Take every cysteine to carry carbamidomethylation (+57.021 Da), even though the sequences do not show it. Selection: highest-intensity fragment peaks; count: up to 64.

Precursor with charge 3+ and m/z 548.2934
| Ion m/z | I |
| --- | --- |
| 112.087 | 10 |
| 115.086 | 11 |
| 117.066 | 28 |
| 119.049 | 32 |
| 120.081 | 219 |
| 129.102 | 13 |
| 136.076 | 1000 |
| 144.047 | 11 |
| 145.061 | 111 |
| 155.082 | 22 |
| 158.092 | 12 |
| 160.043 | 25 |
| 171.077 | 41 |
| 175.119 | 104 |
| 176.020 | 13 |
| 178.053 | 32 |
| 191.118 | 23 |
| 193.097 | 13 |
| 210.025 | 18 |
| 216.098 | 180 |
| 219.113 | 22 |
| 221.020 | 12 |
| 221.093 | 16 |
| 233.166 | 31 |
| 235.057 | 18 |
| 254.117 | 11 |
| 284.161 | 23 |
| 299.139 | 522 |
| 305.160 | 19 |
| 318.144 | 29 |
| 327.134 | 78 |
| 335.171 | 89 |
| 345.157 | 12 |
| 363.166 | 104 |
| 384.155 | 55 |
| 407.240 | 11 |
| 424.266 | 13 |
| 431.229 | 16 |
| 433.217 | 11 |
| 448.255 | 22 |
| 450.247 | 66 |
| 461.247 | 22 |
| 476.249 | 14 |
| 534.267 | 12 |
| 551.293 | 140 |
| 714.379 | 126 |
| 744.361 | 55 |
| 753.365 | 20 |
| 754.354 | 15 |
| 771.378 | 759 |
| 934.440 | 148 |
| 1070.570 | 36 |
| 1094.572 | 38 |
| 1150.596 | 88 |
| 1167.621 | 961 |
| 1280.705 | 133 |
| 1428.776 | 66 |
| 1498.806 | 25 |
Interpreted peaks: y1 = 175.119 | y4 = 461.247 | y7 = 744.361 | y10 = 1070.570 | y11 = 1167.621 | y12 = 1280.705 | y14 = 1498.806 | b2 = 145.061 | b3 = 216.098 | b4 = 363.166 | b5 = 476.249 | y1-NH3 = 158.092 | y11-NH3 = 1150.596 | b4-H2O = 345.157 | a2 = 117.066 | a4 = 335.171 | a5 = 448.255 | int(PGIR) = 424.266 | imm(R-NH3) = 112.087 | imm(F) = 120.081
Best hit: SGAFIPGIRPGEQSAR 0.99
Calculated monoisotopic mass: 1641.8587 Da
Precursor error: -0.2 ppm

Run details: The proteins were cleaved with trypsin. Analysis was carried out on Orbitrap Fusion. Fragment m/z values are singly charged equivalents where a charge could be assigned, and as recorded otherwise.